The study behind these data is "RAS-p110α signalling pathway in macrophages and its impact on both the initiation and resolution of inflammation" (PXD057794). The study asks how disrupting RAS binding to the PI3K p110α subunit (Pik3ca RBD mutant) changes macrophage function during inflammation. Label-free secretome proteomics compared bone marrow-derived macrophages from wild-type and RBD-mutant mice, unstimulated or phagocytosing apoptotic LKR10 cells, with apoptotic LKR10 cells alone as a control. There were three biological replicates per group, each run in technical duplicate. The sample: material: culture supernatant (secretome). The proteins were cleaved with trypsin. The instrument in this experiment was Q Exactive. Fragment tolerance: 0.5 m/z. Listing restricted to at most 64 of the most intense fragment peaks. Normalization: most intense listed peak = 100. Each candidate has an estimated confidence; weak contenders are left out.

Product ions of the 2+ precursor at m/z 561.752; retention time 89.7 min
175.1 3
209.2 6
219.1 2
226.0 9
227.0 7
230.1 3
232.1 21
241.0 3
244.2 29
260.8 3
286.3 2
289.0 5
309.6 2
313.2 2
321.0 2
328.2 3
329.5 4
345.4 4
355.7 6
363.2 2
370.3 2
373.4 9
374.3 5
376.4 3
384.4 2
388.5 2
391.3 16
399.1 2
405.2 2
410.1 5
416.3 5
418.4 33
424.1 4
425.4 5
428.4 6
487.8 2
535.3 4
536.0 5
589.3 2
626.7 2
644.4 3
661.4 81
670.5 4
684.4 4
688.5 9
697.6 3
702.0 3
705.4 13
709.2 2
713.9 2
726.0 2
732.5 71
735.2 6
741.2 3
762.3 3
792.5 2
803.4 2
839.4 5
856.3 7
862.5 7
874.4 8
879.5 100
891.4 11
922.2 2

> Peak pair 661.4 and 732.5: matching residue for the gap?
Taking the difference yields 71.1, in agreement with alanine (A), residue mass 71.0.

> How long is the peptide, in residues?
9 residues in total.

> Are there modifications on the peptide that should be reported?
No modifications to list.

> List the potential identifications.
DQFANEWGR - 0.99

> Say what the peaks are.
mz,ion
226.0,b2-H2O
232.1,y2
244.2,b2
363.2,a3
391.3,b3
418.4,y3
644.4,y5-NH3
661.4,y5
688.5,b6-NH3
705.4,b6
732.5,y6
862.5,y7-NH3
874.4,b7-NH3
879.5,y7
891.4,b7